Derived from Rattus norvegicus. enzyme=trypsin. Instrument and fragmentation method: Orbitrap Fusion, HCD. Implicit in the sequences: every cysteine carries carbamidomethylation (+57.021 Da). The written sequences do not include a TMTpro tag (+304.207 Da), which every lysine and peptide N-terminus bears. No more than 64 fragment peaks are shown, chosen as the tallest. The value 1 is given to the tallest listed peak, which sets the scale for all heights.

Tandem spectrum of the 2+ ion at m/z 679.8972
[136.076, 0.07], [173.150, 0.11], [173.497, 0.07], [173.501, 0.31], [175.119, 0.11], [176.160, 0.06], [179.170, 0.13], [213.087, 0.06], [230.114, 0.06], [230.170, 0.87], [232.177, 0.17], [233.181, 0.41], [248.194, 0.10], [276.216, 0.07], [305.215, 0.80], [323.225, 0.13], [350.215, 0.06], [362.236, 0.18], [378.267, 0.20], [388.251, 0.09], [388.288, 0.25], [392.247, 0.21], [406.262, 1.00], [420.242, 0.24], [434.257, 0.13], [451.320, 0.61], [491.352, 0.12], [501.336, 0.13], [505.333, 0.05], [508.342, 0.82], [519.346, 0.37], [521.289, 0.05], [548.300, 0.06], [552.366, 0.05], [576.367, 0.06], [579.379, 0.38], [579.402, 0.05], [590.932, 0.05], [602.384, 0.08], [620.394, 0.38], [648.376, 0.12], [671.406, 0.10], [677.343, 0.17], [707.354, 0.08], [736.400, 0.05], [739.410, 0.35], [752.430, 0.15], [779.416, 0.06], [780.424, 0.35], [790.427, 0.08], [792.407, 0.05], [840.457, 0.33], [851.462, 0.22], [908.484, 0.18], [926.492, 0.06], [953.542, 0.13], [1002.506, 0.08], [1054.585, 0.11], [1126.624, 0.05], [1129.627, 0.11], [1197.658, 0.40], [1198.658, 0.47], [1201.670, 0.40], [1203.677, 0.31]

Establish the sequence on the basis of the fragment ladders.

Precursor record: m/z 679.8972 | charge 2+ | neutral mass 1357.780 Da.

y ions, from the C-terminus, starting at water plus a proton (19.018):
y1 451.320: +432.302 = K(+304.21)
y2 508.342: +57.022 = G
y3 579.379: +71.037 = A
y4 739.410: +160.031 = C(+57.02)
y5 840.457: +101.047 = T
y6 953.542: +113.085 = L/I
Subtracting the last y ion from MH+: 405.25 = T with the terminal +304.21

b ladder, starting at 1.007 for a proton, read from the N-terminus:
b1 406.262: +405.255 = T with the terminal +304.21
b2 519.346: +113.084 = L/I
b3 620.394: +101.048 = T
b4 780.424: +160.030 = C(+57.02)
b5 851.462: +71.038 = A
b6 908.484: +57.022 = G
Mass difference, last b ion to MH+ minus H2O: 432.29 = K(+304.21)

Peptide match TLTCAGK; calc. mass 1357.788 Da. The mass differences alone cannot distinguish L from I.

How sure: 0.90
Ions assigned: y1 at 451.320, y2 at 508.342, y3 at 579.379, y4 at 739.410, y5 at 840.457, y6 at 953.542, b1 at 406.262, b2 at 519.346, b3 at 620.394, b4 at 780.424, b5 at 851.462, b6 at 908.484, b2-H2O at 501.336, b3-H2O at 602.384, a1 at 378.267, a2 at 491.352, a4 at 752.430, tag ion at 305.215